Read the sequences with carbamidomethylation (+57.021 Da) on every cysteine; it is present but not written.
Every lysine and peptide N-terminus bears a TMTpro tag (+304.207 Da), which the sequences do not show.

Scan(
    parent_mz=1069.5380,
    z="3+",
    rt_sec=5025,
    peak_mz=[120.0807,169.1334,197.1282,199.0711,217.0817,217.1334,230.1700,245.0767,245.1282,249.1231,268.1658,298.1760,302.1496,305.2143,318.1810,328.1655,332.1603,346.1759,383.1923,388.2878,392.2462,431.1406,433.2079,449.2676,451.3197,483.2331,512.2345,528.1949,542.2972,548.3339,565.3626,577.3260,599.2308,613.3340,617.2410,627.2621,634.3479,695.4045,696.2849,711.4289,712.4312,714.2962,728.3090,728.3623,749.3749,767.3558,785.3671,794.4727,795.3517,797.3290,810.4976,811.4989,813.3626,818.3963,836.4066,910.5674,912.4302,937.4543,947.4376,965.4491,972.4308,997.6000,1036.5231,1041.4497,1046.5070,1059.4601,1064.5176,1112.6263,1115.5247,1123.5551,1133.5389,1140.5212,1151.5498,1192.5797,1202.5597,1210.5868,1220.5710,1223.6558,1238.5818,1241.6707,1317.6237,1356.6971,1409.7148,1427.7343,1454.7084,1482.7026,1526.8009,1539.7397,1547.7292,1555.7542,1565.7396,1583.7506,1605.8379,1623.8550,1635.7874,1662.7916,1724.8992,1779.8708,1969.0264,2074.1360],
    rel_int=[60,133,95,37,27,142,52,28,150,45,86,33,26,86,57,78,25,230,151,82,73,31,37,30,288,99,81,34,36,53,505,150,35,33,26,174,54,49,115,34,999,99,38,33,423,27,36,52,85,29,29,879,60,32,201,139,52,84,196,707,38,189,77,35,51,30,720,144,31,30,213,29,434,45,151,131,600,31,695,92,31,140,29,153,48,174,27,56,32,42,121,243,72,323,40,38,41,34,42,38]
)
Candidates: {"SGQGDSEVSSPFTPVADEDSVVFNK": 0.99}
Calculated mass: 3205.5912 Da
Intensity explained: 88%
Bond coverage: 23 of 24
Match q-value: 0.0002
Observed mass: 3205.592 Da
Fragment ions:
y3 712.4312
y4 811.4989
b8 1064.5176
b7 965.4491
b10 1238.5818
b10-H2O 1220.5710
y2 565.3626
b9 1151.5498
b5 749.3749
y12 1623.8550
y1 451.3197
b13 1583.7506
PFT internal 346.1759
b9-H2O 1133.5389
b6 836.4066
b7-H2O 947.4376
y6 997.6000
b12 1482.7026
PVADED internal 627.2621
y10 1427.7343
PVAD internal 383.1923
PF internal 245.1282
b3 577.3260
y7 1112.6263
PF-CO internal 217.1334
y9 1356.6971
y5 910.5674
PV-CO internal 169.1334
a10 1210.5868
b13-H2O 1565.7396
PV internal 197.1282
y8 1241.6707
PVA internal 268.1658
whole tag 305.2143
a7 937.4543
PVADE internal 512.2345
PFT-H2O internal 328.1655
a8 1036.5231
b1 392.2462
y12-H2O 1605.8379
F immonium 120.0807
b4 634.3479
y2-NH3 548.3339
y4-NH3 794.4727
b8-H2O 1046.5070
y3-NH3 695.4045
a12 1454.7084
FT internal 249.1231
y15 1969.0264
a13 1555.7542
y13 1724.8992
b14-H2O 1662.7916
SPFT internal 433.2079
SE-H2O internal 199.0711
PFTPV internal 542.2972
b15 1779.8708
PFTPVA internal 613.3340
TPV internal 298.1760
b6-H2O 818.3963
y8-H2O 1223.6558
b11-H2O 1317.6237
ADED internal 431.1406
a9 1123.5551
b2 449.2676
y10-H2O 1409.7148
DE internal 245.0767
y11 1526.8009
SE internal 217.0817
SPF internal 332.1603

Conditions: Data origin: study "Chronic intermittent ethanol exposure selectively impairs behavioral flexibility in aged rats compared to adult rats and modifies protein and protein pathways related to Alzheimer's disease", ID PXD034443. The sample analysed here came from Rattus norvegicus. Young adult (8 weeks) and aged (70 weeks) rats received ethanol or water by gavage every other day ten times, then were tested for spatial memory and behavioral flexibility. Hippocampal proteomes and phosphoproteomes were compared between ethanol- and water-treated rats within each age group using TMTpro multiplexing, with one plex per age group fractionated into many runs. Experimental condition: material: hippocampus; time: young adult (8 weeks old at start); tmt mix: ethanol gavage and water gavage rats; fraction: 16. Proteins were proteolysed with trypsin. Which instrument? Q Exactive HF.